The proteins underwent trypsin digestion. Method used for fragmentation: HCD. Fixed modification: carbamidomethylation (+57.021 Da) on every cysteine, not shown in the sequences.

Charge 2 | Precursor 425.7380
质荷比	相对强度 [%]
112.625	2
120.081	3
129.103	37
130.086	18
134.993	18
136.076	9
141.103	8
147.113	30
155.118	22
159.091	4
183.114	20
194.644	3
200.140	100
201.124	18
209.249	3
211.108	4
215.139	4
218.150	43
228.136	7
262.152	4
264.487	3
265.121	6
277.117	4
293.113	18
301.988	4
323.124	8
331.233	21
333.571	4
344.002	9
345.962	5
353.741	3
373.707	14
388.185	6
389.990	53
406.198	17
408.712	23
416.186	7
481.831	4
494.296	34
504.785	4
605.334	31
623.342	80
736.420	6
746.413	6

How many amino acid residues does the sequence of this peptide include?
7 residues.

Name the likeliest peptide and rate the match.
NIEYIAK (prob. 99%)

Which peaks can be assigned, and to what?
129.103 -> y1-18, 130.086 -> y1-17, 136.076 -> imm Y, 147.113 -> y1, 200.140 -> a2, 201.124 -> y2-17, 211.108 -> b2-17, 218.150 -> y2, 228.136 -> b2, 265.121 -> int(EY-28), 293.113 -> int(EY), 331.233 -> y3, 388.185 -> int(IEY-18), 406.198 -> int(IEY), 494.296 -> y4, 605.334 -> y5-18, 623.342 -> y5, 736.420 -> y6

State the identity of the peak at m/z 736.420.
m/z 736.420 is assigned as y6, that is, the last 6 residues (IEYIAK), charge 1+.

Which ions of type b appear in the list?
b2.

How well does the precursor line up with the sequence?
Error +2.1 ppm vs. calculated m/z 425.7371.

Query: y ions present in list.
y1, y2, y3, y4, y5 and y6.